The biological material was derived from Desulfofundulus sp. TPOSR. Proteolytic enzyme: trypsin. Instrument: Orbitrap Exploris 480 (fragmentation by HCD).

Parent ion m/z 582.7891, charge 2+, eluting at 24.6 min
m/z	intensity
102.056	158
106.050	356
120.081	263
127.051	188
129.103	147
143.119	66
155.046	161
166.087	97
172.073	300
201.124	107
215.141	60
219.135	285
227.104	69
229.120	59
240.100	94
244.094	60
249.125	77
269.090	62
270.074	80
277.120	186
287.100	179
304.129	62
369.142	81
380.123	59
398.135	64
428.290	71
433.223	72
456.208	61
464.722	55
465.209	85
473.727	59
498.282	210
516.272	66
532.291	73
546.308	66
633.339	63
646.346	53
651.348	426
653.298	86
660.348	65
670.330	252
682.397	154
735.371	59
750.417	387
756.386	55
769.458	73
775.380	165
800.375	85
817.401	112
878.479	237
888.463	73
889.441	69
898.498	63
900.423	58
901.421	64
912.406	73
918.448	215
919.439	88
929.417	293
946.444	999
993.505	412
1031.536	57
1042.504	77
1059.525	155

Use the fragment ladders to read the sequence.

Precursor: m/z 582.7891; charge: 2+; neutral mass: 1163.564 Da.

y ions read from the C-terminal end; the starting point is water plus a proton (19.018):
y1 106.050: +87.032 = S
y2 219.135: +113.085 = L/I
y 651.348: +432.213 = a stretch of undetermined residues
y 750.417: +99.069 = V
y 878.479: +128.062 = Q
y 993.505: +115.026 = D
From: last y ion; to: whole peptide (MH+); difference: 171.07 = a gap that may be G + N (this step gives no order)

The b series goes from the N-terminus, and its starting value is a proton (1.007):
b2 172.073: +171.066 = a gap that may be G + N (this step gives no order)
b3 287.100: +115.027 = D
b 670.330: +383.230 = a stretch of undetermined residues
b 817.401: +147.071 = F
b 946.444: +129.043 = E
b 1059.525: +113.081 = L/I
MH+ less water exceeds the last b ion by 87.04, corresponding to S

b 670.330 plus y 651.348 differs from the neutral mass plus two protons by 156.10 = R

Partial sequence: <171.066>DQVRFELS. Each L may be isoleucine.

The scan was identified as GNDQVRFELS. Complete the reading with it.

171.066 = GN (calculated 171.064)
Its calculated mass is 1163.557 Da, and the precursor gives 1163.564.

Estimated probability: 0.99
Fragment ions:
y1 106.05
y2 219.14
y5 651.35
y6 750.42
y7 878.48
y8 993.51
b2 172.07
b3 287.10
b6 670.33
b7 817.40
b8 946.44
b8^2 473.73
b9 1059.53
y2-H2O 201.12
y5-H2O 633.34
b2-NH3 155.05
b3-H2O 269.09
b3-NH3 270.07
b4-NH3 398.14
b6-NH3 653.30
b7-NH3 800.38
b8-NH3 929.42
b8-H2O^2 464.72
b8-NH3^2 465.21
b9-NH3 1042.50
a8 918.45
a9 1031.54
internal-DQ 244.09
internal-FE-CO 249.13
internal-FE 277.12
internal-RFE 433.22
internal-VRFE 532.29
internal-RFEL 546.31
immonium E 102.06
immonium F 120.08